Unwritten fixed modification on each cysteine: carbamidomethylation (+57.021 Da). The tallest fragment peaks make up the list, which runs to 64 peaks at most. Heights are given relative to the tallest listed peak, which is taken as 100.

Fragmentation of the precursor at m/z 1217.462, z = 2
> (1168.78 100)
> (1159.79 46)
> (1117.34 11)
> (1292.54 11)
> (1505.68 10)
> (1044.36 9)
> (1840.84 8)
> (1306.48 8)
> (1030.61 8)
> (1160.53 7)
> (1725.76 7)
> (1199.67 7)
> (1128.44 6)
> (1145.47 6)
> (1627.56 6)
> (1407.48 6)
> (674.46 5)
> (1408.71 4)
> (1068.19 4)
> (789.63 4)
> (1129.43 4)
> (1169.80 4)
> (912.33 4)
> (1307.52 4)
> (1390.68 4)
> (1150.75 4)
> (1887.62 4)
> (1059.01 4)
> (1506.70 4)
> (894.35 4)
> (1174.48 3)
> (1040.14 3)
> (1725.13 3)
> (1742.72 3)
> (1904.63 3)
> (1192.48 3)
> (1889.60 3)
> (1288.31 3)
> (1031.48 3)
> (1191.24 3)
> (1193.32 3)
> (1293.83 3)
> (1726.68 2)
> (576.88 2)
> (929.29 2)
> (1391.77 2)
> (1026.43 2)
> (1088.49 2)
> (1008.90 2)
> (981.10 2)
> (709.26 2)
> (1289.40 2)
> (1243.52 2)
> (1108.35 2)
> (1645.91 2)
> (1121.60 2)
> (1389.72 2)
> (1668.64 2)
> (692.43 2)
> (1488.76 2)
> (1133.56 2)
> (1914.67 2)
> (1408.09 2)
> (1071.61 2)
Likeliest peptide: SNGYGDDGYDFDGS[Phospho]DDEIATLK
Certainty: very high
Modifications: phosphorylation on S14; Formula: C99H141N24O46P; Share of listed intensity explained: 64%; Backbone bonds with an ion: 11 of 21; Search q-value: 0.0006; Precursor neutral mass: 2432.909 Da; Order not fixed by the main ion series: S1-N2, Y4-D6, G8-Y9, F11-D12, S14-D15, I18-K22
Fragment annotation:
> (1168.78 100) (prec-H3PO4++)
> (1159.79 46) (none)
> (1117.34 11) (y20++)
> (1292.54 11) (y12-H3PO4)
> (1505.68 10) (y13)
> (1044.36 9) (b10)
> (1840.84 8) (y16)
> (1306.48 8) (b12)
> (1030.61 8) (y10-H3PO4)
> (1160.53 7) (none)
> (1725.76 7) (y15)
> (1199.67 7) (none)
> (1128.44 6) (y10)
> (1145.47 6) (y11-H3PO4)
> (1627.56 6) (b15-H2O)
> (1407.48 6) (none)
> (674.46 5) (y6)
> (1408.71 4) (none)
> (1068.19 4) (y20-H3PO4++)
> (789.63 4) (y7)
> (1129.43 4) (y10 iso1)
> (1169.80 4) (none)
> (912.33 4) (b9-NH3)
> (1307.52 4) (b12 iso1)
> (1390.68 4) (y12)
> (1150.75 4) (none)
> (1887.62 4) (none)
> (1059.01 4) (none)
> (1506.70 4) (y13 iso1)
> (894.35 4) (none)
> (1174.48 3) (b11-NH3)
> (1040.14 3) (none)
> (1725.13 3) (none)
> (1742.72 3) (none)
> (1904.63 3) (b18-H3PO4)
> (1192.48 3) (none)
> (1889.60 3) (b17)
> (1288.31 3) (none)
> (1031.48 3) (y10-H3PO4 iso1)
> (1191.24 3) (none)
> (1193.32 3) (none)
> (1293.83 3) (none)
> (1726.68 2) (y15 iso1)
> (576.88 2) (none)
> (929.29 2) (b9)
> (1391.77 2) (y12 iso1)
> (1026.43 2) (b10-H2O)
> (1088.49 2) (y19++)
> (1008.90 2) (none)
> (981.10 2) (none)
> (709.26 2) (b7)
> (1289.40 2) (none)
> (1243.52 2) (none)
> (1108.35 2) (none)
> (1645.91 2) (none)
> (1121.60 2) (none)
> (1389.72 2) (none)
> (1668.64 2) (none)
> (692.43 2) (none)
> (1488.76 2) (none)
> (1133.56 2) (none)
> (1914.67 2) (none)
> (1408.09 2) (none)
> (1071.61 2) (y9)

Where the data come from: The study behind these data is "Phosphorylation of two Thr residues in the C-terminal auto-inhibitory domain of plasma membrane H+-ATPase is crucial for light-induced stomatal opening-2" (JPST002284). Sample origin: Arabidopsis thaliana. Experimental condition: material: guard cell protoplasts; extract: phosphopeptide enrichment (HAMMOC titania). Digestion protease: trypsin. Analysis was carried out on LTQ Orbitrap. Expect fragment mass errors of up to 0.5 m/z.